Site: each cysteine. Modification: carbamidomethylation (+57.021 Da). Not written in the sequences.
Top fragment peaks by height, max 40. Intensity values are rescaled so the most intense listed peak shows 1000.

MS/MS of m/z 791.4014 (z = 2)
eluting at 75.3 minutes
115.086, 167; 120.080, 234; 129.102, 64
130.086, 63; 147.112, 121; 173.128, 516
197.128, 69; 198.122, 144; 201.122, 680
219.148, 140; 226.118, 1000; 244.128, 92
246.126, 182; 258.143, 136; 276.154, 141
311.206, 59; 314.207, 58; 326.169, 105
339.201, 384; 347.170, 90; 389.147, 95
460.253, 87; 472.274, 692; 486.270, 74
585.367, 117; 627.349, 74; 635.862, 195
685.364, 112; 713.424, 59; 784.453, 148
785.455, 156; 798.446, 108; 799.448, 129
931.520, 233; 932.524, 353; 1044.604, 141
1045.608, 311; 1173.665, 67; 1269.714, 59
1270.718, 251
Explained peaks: y1 +K 147.11, y1-H2O 129.10, y1-NH3 130.09, y2-NH3 201.12, y3-NH3 314.21, a2 219.15, immonium F 120.08
Peptide call: FVAENEWIDFLAK
Confidence: 60%
Observed mass: 1580.788 Da
Likely interfering peptide: SLLPQIFAQLPVEK/2 at m/z 791.96, with y2 276.15, y4 472.27, y6 713.42, y7 784.45, y8 931.52, y9 1044.60, y11 1269.71

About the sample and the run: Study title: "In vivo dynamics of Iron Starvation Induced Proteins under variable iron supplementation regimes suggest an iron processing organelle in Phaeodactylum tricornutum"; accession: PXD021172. The sample under study is from Phaeodactylum tricornutum. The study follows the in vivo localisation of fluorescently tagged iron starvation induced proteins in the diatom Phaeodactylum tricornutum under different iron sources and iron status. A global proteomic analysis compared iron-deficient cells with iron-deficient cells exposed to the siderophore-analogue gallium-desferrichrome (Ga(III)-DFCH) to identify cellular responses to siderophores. The protease here was trypsin. MS/MS acquired on Q Exactive Plus.